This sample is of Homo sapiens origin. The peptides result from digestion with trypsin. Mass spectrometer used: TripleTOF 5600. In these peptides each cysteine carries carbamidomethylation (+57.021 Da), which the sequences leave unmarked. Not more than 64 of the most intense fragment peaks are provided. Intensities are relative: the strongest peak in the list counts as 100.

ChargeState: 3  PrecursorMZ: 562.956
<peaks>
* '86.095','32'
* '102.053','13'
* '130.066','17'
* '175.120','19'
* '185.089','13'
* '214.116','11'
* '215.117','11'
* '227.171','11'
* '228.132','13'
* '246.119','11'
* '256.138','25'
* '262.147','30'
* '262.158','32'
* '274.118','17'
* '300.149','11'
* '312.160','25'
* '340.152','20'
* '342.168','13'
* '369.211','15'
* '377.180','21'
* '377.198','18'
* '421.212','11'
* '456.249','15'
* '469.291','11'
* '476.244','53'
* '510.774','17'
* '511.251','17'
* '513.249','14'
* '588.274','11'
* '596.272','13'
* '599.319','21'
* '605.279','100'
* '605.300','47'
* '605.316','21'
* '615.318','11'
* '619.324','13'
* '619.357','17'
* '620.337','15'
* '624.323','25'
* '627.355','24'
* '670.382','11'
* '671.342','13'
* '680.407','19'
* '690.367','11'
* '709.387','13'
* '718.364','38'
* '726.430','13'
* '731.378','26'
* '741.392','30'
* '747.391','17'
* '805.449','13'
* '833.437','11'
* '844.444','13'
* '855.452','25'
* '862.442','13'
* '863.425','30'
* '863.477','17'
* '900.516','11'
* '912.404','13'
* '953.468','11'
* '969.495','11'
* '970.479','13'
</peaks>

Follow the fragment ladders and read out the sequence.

With m/z 562.956 and charge 3+, the precursor has a neutral mass of 1685.846 Da.

y series, read from the C-terminus, starting from water plus a proton (19.018):
y1 175.120: +156.102 = R
y2 262.147: +87.027 = S
y3 377.180: +115.033 = D
y4 476.244: +99.064 = V
y5 605.279: +129.035 = E
y6 718.364: +113.085 = L/I
Intact peptide (MH+) less the final y ion: 968.49 = an unassigned stretch

Starting from a proton (1.007), the b series reads from the N-terminus:
b2 185.089: +184.082 = a gap that fits P + S (order open)
b4 369.211: +184.122 = a gap that fits A + L/I (order open)
b5 456.249: +87.038 = S
b7 741.392: +285.143 = a gap that fits E + R, or V + W (order open)
b8 855.452: +114.060 = N
b9 969.495: +114.043 = N

From these steps alone: <184.082><184.122>S<285.143>NNLEVDSR. Leu and Ile weigh the same, so both are written L.

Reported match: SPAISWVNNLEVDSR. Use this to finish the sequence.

- SP: calculated 184.085, observed 184.082
- AI: calculated 184.121, observed 184.122
- WV: calculated 285.148, observed 285.143
Total: 1685.837 Da calculated, 1685.846 Da from the precursor.

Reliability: high
Explained peaks: 175.120 is y1, 262.147 is y2, 377.180 is y3, 476.244 is y4, 605.279 is y5, 718.364 is y6, 185.089 is b2, 369.211 is b4, 456.249 is b5, 741.392 is b7, 855.452 is b8, 969.495 is b9, 588.274 is y5-NH3, 624.323 is b6-H2O, 228.132 is a3, 86.095 is L/I immonium, 102.053 is E immonium